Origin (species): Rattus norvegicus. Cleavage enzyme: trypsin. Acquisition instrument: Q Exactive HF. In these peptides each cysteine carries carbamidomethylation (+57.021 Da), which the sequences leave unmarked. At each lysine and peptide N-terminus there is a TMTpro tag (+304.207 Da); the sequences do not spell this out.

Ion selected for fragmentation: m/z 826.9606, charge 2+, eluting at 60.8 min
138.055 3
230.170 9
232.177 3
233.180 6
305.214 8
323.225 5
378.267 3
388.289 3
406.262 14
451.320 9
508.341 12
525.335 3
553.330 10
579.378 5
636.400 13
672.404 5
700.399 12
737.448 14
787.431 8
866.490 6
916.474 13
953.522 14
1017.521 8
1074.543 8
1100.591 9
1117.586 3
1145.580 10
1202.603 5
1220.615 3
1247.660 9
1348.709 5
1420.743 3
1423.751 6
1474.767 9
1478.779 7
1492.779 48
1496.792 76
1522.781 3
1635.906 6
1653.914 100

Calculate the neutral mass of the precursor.
With 1.00728 as the proton mass, (m/z − 1.00728) × 2 = 1651.907 Da.

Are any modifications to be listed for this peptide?
None to report.

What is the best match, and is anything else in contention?
  TFFSETGAGK	near certain, 99%

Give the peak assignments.
305.214 = tag ion, 378.267 = a1, 406.262 = b1, 451.320 = y1, 508.341 = y2, 525.335 = a2, 553.330 = b2, 579.378 = y3, 636.400 = y4, 672.404 = a3, 700.399 = b3, 737.448 = y5, 787.431 = b4, 866.490 = y6, 916.474 = b5, 953.522 = y7, 1017.521 = b6, 1074.543 = b7, 1100.591 = y8, 1117.586 = a8, 1145.580 = b8, 1202.603 = b9, 1247.660 = y9

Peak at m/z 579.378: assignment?
The peak at m/z 579.378 is y3: the last 3 residues (AGK), charge 1+.